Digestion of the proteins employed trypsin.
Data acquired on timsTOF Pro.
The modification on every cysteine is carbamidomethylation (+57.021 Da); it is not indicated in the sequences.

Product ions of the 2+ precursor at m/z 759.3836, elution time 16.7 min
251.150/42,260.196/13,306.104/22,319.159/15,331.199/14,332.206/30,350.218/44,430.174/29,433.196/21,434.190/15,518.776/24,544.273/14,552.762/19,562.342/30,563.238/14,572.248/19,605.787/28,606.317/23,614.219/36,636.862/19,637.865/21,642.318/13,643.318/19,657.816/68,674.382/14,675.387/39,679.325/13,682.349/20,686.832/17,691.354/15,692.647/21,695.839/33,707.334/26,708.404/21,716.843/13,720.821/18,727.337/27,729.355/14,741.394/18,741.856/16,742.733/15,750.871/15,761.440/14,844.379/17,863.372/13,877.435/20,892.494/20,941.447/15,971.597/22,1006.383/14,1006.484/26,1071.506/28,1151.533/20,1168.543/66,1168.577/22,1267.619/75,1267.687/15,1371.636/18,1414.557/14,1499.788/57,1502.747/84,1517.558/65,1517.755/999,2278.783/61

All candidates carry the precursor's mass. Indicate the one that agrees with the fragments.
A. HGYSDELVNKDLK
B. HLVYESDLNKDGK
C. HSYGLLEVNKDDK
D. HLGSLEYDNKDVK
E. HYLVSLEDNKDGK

HLVYESDLNKDGK, choice B.

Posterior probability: 99%
Fragment matches: 319.159 [y3], 674.382 [y6], 1168.543 [y10], 1267.619 [y11], 251.150 [b2], 350.218 [b3], 642.318 [b5], 729.355 [b6], 844.379 [b7], 1071.506 [b9], 657.816 [b11(2+)], 1371.636 [b12], 544.273 [y5-NH3], 332.206 [b3-H2O], 750.871 [p-NH3(2+)], 1517.755 [p]